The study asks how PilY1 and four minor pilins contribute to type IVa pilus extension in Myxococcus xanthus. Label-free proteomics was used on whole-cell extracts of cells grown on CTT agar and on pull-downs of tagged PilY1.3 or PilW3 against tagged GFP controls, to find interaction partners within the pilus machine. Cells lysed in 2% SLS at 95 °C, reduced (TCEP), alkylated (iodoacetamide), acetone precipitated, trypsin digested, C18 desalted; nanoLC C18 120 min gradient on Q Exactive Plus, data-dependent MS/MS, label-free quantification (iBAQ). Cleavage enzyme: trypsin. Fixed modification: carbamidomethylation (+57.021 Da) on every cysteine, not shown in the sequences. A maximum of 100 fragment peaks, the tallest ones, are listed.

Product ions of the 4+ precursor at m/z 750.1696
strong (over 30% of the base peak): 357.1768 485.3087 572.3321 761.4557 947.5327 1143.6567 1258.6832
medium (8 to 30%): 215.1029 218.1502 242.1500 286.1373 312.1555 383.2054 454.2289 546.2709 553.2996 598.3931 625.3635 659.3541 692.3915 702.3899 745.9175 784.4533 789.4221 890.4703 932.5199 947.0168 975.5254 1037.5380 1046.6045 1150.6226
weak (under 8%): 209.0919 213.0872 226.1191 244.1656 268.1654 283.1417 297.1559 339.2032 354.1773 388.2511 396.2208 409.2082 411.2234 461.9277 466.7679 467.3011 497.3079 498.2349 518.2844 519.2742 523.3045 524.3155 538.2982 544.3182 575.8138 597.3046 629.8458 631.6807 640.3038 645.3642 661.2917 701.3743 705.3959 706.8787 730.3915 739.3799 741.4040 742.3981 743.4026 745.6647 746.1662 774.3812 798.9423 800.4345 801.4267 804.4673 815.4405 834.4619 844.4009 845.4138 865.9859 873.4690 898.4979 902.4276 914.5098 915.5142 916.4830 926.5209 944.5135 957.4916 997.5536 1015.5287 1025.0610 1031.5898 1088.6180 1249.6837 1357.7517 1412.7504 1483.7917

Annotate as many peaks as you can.
244.1656 is y2 +PK, 645.3642 is y6, 702.3899 is y7 +G, 789.4221 is y8 +S, 890.4703 is y9 +T, 1037.5380 is y10 +F, 519.2742 is y10++, 1150.6226 is y11 +I, 575.8138 is y11++, 1249.6837 is y12 +V, 1412.7504 is y13 +Y, 706.8787 is y13++, 1483.7917 is y14 +A, 742.3981 is y14++, 798.9423 is y15++ +L, 834.4619 is y16++ +A, 898.4979 is y17++ +Q, 947.0168 is y18++ +P, 631.6807 is y18+++, 975.5254 is y19++ +G, 1025.0610 is y20++ +V, 226.1191 is b2 +QP, 209.0919 is b2-NH3, 409.2082 is b4-NH3, 705.3959 is b7-NH3, 804.4673 is b8-NH3, 932.5199 is b9-NH3, 466.7679 is b9-NH3++, 1031.5898 is b10-NH3, 1088.6180 is b11-NH3, 544.3182 is b11-H2O++, 692.3915 is b14-H2O++, 784.4533 is b16-H2O++, 865.9859 is b17-H2O++, 915.5142 is b18-H2O++, 745.6647 is precursor-H2O++++, 745.9175 is precursor-NH3++++, 268.1654 is int PAV, 283.1417 is int GPQ, 297.1559 is int PQA, 354.1773 is int GPQA, 746.1662 is precursor-NH3++++ iso1

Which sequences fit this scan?
1. QPVTKPAVQVGPQALAYVIFTSGSTGRPK (prob. 0.99)

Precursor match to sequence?
The theoretical value, m/z 750.1685, yields a relative error of +1.5 ppm.

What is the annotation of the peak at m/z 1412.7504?
It is y13 at m/z 1412.7504: the last 13 residues (YVIFTSGSTGRPK), charge 1+.